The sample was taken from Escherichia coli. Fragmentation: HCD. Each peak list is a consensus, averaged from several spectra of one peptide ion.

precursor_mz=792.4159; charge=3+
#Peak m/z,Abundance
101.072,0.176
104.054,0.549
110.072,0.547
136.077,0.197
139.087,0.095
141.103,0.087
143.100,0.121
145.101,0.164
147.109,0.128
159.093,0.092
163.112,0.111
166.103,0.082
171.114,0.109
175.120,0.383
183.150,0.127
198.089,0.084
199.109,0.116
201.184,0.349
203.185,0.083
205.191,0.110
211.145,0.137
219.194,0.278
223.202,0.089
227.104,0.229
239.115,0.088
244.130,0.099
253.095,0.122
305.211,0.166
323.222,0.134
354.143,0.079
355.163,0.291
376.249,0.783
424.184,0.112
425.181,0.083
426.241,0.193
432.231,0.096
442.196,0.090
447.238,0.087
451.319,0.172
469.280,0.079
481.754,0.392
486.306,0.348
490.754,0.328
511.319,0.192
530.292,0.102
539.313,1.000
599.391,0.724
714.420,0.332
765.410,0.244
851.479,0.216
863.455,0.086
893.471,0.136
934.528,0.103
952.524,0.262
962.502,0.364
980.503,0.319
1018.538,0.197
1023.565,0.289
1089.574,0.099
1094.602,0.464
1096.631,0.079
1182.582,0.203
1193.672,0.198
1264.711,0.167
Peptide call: [iTRAQ8plex]-AYPEQSMAVAATHDLPTLR (prob. 0.99)
Modifications: an iTRAQ 8-plex tag on the N-terminus | Matched intensity: 72% | Cleavages seen: 15 of 18 | From protein: 4-alpha-glucanotransferase (malQ, P15977) | Location: 535-553 | Species: Escherichia coli
Peak identities:
  539.313 b2
  376.249 b1
  599.391 y5
  104.054 imm. M
  110.072 imm. H
  1094.602 y10
  175.120 y1
  962.502 b6-H2O
  486.306 y4
  714.420 y6
  980.503 b6
  355.163 internal PEQ
  1023.565 y9
  952.524 y8
  765.410 b4
  227.104 internal PE
  851.479 y7
  1182.582 b8
  1193.672 y11
  136.077 imm. Y
  426.241 y7++
  511.319 a2
  101.072 imm. Q
  1264.711 y12
  305.211 whole tag
  211.145 internal LP
  893.471 b5
  183.150 internal LP-CO
  253.095 internal HD
  199.109 internal PT
  171.114 internal AV
  244.130 internal AAT
  442.196 internal PEQS
  239.115 internal TH
  425.181 internal ATHD
  469.280 y4-NH3
  354.143 internal THD